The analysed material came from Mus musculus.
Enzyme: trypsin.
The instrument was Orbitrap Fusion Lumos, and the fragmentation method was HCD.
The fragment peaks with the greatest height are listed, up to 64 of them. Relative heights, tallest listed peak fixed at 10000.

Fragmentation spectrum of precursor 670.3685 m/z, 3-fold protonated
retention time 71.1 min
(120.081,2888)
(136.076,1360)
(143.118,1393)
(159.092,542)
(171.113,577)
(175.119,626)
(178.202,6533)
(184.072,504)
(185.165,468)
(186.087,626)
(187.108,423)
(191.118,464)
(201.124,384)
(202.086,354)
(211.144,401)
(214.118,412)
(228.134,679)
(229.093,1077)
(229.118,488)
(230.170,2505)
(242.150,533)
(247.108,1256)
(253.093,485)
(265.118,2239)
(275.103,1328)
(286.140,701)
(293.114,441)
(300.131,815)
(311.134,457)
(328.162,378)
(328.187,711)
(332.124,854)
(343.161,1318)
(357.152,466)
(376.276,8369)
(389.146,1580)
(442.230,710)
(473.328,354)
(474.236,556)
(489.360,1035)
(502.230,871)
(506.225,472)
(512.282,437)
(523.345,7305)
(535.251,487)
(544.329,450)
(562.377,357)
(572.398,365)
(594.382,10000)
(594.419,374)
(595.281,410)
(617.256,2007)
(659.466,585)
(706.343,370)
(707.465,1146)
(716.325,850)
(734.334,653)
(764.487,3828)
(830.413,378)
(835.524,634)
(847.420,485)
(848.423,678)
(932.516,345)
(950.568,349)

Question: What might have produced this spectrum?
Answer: EYGGLDVLVNNAGIAFK(+229.16)
Confidence: confident

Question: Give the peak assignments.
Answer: 594.382: y3; 376.276: y1; 523.345: y2; 764.487: y5; 120.081: immonium F; 230.170: intact tag; 265.118: a2; 617.256: b6-H2O; 389.146: b4-H2O; 143.118: int. GL-CO; 136.076: immonium Y; 275.103: b2-H2O; 343.161: int. GGLD; 707.465: y4; 229.093: int. NN; 502.230: b5-H2O; 332.124: b3-H2O; 716.325: b7-H2O; 300.131: int. NNA; 328.187: int. LDV; 286.140: int. GLD; 228.134: int. GGL; 734.334: b7; 835.524: y6; 186.087: int. NA; 171.113: int. GL; 242.150: int. AGI; 229.118: int. LD; 847.420: b8; 357.152: int. NNAG; 293.114: b2; 214.118: int. VN; 201.124: int. LD-CO; 328.162: int. VNN; 706.343: a7

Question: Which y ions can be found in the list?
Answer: y1, y2, y3, y4, y5 and y6.

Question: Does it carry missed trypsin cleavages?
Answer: None were missed.

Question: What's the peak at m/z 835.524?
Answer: That peak, m/z 835.524, is y6: the last 6 residues (AGIAFK), charge 1+.